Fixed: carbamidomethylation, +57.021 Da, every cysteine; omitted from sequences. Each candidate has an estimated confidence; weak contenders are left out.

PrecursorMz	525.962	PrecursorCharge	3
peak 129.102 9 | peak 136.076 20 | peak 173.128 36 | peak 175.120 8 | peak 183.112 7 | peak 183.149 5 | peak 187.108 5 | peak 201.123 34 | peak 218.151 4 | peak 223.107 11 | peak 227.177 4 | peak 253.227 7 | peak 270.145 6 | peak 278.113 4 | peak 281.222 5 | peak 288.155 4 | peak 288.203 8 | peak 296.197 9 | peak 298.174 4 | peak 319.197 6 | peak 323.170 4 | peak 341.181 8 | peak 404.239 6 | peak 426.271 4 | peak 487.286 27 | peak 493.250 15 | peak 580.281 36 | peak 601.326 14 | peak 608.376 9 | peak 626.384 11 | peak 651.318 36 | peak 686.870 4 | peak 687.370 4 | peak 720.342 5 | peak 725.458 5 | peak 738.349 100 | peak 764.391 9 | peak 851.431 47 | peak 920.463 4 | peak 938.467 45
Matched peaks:
  129.102 y1-H2O
  136.076 imm. Y
  173.128 a2
  183.112 b2-H2O
  187.108 y4-NH3^2+
  201.123 b2
  218.151 y2
  270.145 int PAT
  278.113 int YN
  298.174 int PLS
  319.197 y3
  341.181 int PATA
  426.271 b4
  487.286 y5
  601.326 y6
  608.376 b6-H2O
  626.384 b6
  725.458 b7
  764.391 y7
  851.431 y8
Possible sequences:
1. SLKPLSVSYNPATAK [confident]
PTMs: none; Elemental formula: C71H118N18O22; Theoretical neutral mass: 1574.8668 Da; Share of listed intensity explained: 46%; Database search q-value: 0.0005; Termini: one end was not made by the enzyme; Order not fixed by the main ion series: S1-L2, K3-P4, L5-S6, P11-A12, A14-K15

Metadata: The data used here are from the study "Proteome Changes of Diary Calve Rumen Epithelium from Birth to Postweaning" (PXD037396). organism=Bos taurus. Sample details: strain: Holstein; material: rumen epithelium. The peptides come from proteins digested with trypsin. Note that the data were acquired on Q Exactive HF with HCD fragmentation.